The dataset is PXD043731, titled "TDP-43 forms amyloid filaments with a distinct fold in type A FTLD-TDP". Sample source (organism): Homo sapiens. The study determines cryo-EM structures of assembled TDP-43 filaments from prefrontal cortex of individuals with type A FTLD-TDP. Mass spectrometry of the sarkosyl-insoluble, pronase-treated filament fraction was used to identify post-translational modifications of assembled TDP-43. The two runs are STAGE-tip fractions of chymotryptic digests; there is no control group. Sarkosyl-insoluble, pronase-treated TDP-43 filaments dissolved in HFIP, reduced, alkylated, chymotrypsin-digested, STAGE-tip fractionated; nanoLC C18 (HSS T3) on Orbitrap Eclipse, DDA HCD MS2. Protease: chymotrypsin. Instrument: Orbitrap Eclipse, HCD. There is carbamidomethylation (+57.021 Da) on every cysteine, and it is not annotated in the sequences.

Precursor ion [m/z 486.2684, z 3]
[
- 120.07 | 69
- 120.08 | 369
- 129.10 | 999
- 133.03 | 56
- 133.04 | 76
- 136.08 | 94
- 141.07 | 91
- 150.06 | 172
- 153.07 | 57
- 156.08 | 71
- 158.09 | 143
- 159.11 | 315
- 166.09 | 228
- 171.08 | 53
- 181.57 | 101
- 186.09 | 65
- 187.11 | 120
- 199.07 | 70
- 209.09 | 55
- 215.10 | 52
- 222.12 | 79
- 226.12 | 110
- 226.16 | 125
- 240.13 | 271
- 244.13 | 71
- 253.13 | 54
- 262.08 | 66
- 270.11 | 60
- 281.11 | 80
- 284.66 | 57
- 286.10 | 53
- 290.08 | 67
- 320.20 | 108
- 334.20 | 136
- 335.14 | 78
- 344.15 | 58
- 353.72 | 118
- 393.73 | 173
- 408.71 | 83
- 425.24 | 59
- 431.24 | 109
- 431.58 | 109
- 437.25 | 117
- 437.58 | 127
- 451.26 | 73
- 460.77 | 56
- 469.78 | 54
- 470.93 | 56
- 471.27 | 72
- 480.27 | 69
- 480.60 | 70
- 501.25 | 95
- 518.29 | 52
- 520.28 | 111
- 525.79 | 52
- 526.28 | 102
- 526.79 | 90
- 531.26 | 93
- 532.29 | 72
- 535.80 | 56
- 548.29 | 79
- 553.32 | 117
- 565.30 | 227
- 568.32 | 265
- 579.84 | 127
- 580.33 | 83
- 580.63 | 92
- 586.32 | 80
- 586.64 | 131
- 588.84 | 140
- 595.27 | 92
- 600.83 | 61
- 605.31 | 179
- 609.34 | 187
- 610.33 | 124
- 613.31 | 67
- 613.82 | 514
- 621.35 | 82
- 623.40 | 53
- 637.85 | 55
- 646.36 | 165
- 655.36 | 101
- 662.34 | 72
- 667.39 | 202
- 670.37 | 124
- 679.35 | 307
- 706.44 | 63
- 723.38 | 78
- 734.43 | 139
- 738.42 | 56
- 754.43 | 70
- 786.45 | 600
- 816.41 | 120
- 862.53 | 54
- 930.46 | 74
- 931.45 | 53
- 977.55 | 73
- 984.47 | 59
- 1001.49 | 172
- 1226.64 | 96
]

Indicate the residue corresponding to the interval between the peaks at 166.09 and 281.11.
Here the gap is 115.02, a match for aspartate (D) with its residue mass of 115.03.

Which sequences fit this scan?
#1 (-17.03)-QKPRQLKDKADF: firm

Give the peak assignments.
m/z 120.08: imm(F)
m/z 166.09: y1
m/z 222.12: b2-H2O
m/z 240.13: b2
m/z 281.11: y2
m/z 480.27: prec-H2O+++
m/z 480.60: prec-NH3+++
m/z 553.32: b9++
m/z 579.84: b10-H2O++
m/z 580.33: b10-NH3++
m/z 588.84: b10++
m/z 595.27: y5
m/z 600.83: y10-NH3++
m/z 609.34: y10++
m/z 621.35: b5
m/z 623.40: int PRQLK
m/z 637.85: b11-NH3++
m/z 646.36: b11++
m/z 706.44: a6
m/z 723.38: y6
m/z 734.43: b6
m/z 862.53: b7
m/z 977.55: b8
Probable second peptide in the scan: NACEKLPKANHNNIRY (4+), giving b2 186.09, y3 451.26, y4 565.30, y5 679.35, y6 816.41, y8 1001.49, y10 1226.64